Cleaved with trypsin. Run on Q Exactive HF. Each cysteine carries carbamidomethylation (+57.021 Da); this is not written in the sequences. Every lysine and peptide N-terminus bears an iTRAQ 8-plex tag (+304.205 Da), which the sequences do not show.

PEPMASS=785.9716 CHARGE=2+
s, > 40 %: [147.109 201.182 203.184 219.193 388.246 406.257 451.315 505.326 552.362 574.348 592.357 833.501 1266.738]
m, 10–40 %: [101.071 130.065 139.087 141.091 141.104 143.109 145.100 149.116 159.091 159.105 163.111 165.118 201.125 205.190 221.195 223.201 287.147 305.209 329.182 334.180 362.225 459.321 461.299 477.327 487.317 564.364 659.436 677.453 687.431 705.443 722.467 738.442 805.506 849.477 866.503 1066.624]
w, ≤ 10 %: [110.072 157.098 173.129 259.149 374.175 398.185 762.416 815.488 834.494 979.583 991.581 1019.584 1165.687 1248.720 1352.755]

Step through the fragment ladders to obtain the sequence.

For the precursor at m/z 785.9716 in charge state 2+, the neutral mass is 1569.929 Da.

y-ion ladder, read starting at the C-terminus, from H2O plus a proton (19.018):
y1 451.315: +432.297 = K(+304.21)
y2 552.362: +101.047 = T
y3 738.442: +186.080 = W
y4 866.503: +128.061 = Q
y5 979.583: +113.080 = L/I
y6 1066.624: +87.041 = S
y7 1165.687: +99.063 = V
From the final y ion to the full peptide (MH+): 405.25 = T with the terminal +304.21

b ladder as read from the N-terminus, with a proton (1.007) as the base:
b1 406.257: +405.250 = T with the terminal +304.21
b2 505.326: +99.069 = V
b3 592.357: +87.031 = S
b4 705.443: +113.086 = L/I
b5 833.501: +128.058 = Q
b6 1019.584: +186.083 = W
Remainder from the last b ion to MH+ minus water: 533.34 = a gap consistent with K(+304.21) + T

Matched to TVSIQWTK, 1569.934 Da calc. Caveat: nothing in these steps tells L from I.

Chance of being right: 99%
Fragment matches:
mz,ion
451.315,y1
552.362,y2
738.442,y3
866.503,y4
979.583,y5
1066.624,y6
1165.687,y7
406.257,b1
505.326,b2
592.357,b3
705.443,b4
833.501,b5
1019.584,b6
849.477,y4-NH3
487.317,b2-H2O
574.348,b3-H2O
687.431,b4-H2O
815.488,b5-H2O
477.327,a2
564.364,a3
805.506,a5
991.581,a6
329.182,internal-SIQ
101.071,imm(Q)
159.091,imm(W)
305.209,tag ion